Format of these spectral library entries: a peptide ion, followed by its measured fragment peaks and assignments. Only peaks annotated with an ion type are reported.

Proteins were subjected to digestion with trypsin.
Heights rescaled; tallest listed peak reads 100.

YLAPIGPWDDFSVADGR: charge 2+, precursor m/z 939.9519
120.081, 9 [imm. F]
136.076, 20 [imm. Y]
232.141, 25 [y(2)]
249.160, 22 [a(2)]
268.166, 9 [internal PIG]
277.155, 27 [b(2)]
348.192, 7 [b(3)]
418.203, 5 [y(4)]
517.272, 5 [y(5)]
604.304, 10 [y(6)]
751.374, 20 [y(7)]
757.359, 63 [y(14)-H2O++]
849.369, 81 [y(8)-NH3]
981.421, 23 [y(9)]
1167.518, 14 [y(10)]
1264.561, 47 [y(11)]
1321.583, 100 [y(12)]
1532.736, 30 [b(14)]
Probability correct: 99%